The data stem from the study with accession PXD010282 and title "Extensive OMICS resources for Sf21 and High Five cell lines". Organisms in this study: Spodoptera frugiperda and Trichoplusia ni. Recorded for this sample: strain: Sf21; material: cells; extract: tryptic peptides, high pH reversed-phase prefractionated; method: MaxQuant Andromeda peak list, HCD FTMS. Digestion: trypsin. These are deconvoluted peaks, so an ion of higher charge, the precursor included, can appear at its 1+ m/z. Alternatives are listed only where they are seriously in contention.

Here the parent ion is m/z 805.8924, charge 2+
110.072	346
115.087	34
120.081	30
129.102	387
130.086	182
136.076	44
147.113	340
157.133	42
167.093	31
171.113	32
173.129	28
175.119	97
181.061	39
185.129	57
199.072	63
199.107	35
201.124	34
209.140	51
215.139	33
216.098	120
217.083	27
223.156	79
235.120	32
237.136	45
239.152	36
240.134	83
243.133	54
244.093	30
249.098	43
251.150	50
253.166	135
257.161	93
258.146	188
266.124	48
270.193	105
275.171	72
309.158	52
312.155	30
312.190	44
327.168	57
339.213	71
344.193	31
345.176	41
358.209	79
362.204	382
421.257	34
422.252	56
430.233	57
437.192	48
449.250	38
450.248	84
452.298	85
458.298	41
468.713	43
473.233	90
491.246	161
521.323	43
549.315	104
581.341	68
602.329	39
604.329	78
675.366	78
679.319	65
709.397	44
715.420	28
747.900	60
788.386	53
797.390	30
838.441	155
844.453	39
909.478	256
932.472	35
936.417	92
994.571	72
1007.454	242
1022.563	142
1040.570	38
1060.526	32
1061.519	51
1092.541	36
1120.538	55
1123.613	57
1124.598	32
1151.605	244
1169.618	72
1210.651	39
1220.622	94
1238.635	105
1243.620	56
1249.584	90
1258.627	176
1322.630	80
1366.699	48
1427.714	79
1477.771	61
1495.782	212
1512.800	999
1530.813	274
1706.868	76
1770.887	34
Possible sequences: {"LRS[Phospho]LEQEALESQK": "high"}
Precursor error: -0.6 ppm; Neutral mass: 1609.770 Da; Order taken from the database: L1-R2, Q6-E7
Peak annotations: 129.102 y1-H2O; 362.204 y3; 147.113 y1; 909.478 b8-H3PO4; 1151.605 b10-H3PO4; 1007.454 b8; 258.146 y2-NH3; 130.086 y1-NH3; 491.246 y4; 838.441 b7-H3PO4; 1022.563 b9-H3PO4; 253.166 b2-NH3; 216.098 internal-SQ; 270.193 b2; 1238.635 b11-H3PO4; 257.161 y2-H2O; 936.417 b7; 1249.584 b10; 473.233 y4-H2O; 452.298 b4-H3PO4; 604.329 y5; 675.366 y6; 275.171 y2; 339.213 b3-H3PO4; 581.341 b5-H3PO4; 679.319 b5; 199.072 internal-ES-H2O; 185.129 internal-AL; 1243.620 y11-H3PO4; 1120.538 b9; 243.133 internal-LE; 1061.519 y9; 437.192 b3; 1366.699 b12-H3PO4; 709.397 b6-H3PO4; 468.713 b7++; 157.133 internal-AL-CO; 345.176 y3-NH3; 1092.541 a9; 932.472 y8; 215.139 internal-LE-CO; 344.193 y3-H2O; 217.083 internal-ES